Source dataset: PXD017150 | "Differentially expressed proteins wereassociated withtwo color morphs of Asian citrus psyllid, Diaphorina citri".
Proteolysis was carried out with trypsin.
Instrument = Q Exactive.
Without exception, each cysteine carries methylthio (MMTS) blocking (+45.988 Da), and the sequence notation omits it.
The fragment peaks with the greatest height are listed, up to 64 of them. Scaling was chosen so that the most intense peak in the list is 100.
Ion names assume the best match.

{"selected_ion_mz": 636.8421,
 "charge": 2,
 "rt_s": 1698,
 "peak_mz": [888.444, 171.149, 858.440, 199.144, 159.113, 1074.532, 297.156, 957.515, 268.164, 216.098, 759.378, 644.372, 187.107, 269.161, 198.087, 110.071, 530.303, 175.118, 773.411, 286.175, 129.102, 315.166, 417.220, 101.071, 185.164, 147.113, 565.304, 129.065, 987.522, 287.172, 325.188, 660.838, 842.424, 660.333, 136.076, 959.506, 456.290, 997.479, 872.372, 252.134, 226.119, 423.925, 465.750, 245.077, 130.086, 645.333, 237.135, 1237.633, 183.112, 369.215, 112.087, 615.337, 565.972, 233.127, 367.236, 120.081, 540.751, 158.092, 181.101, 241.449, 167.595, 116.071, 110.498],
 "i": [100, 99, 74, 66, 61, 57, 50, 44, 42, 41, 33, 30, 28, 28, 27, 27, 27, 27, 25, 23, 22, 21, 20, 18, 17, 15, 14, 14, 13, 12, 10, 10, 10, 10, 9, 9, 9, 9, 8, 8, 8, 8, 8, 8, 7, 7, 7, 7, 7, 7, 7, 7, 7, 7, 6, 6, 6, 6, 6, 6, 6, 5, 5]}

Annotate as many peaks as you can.
R-NH3 immonium = 112.087, y_1-NH3 = 158.092, a_2 = 171.149, y_1 = 175.118, b_2 = 199.144, b_3-H2O = 268.164, b_3 = 286.175, b_4-H2O = 367.236, SPIA internal = 369.215, y_4 = 456.290, y_6 = 644.372, y_7 = 773.411, y_8 = 888.444, y_9 = 987.522, y_10 = 1074.532

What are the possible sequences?
VVSVN(deam)ETSPIAR
Probability: 0.98
Probably co-isolated: GASVVVNDLGGQR, 2+, precursor 636.34. Ions: b_2 = 129.065, b_3 = 216.098, b_4 = 315.166, y_4 = 417.220, y_5 = 530.303, y_6 = 645.333, y_8 = 858.440